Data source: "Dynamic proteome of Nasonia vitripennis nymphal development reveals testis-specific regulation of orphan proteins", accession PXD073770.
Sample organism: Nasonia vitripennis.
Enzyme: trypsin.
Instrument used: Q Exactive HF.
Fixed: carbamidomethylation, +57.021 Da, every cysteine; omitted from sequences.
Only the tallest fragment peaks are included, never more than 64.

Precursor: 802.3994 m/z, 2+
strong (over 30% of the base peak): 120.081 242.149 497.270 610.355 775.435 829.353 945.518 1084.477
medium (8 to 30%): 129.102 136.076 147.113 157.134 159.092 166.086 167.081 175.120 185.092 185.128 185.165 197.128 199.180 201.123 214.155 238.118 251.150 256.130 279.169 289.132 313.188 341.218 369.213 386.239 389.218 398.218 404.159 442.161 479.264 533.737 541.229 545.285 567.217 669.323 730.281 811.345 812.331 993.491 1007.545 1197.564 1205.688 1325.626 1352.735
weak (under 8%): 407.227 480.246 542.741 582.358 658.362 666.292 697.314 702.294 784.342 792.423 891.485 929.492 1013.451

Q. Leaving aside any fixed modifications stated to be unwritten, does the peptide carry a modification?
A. No modifications to list.

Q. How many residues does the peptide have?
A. Residue count: 13.

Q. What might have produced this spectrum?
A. CKDYYVPSALQLF
P(correct): 0.99
Close rivals: n/a

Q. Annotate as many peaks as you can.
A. 166.086 = y1 | 279.169 = y2 | 407.227 = y3 | 775.435 = y7 | 289.132 = b2 | 404.159 = b3 | 567.217 = b4 | 730.281 = b5 | 829.353 = b6 | 1013.451 = b8 | 1084.477 = b9 | 542.741 = b9(2+) | 1197.564 = b10 | 1325.626 = b11 | 389.218 = y3-18 | 811.345 = b6-18 | 812.331 = b6-17 | 533.737 = b9-18(2+) | 702.294 = a5 | 157.134 = int(AL-28) | 167.081 = int(PS-18) | 185.092 = int(PS) | 185.128 = int(AL) | 197.128 = int(VP) | 214.155 = int(LQ-28) | 238.118 = int(PSA-18) | 242.149 = int(LQ) | 256.130 = int(PSA) | 313.188 = int(ALQ) | 369.213 = int(PSAL) | 442.161 = int(DYY) | 497.270 = int(PSALQ) | 541.229 = int(DYYV) | 610.355 = int(PSALQL) | 120.081 = immonium F | 136.076 = immonium Y

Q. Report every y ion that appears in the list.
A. y1, y2, y3 and y7.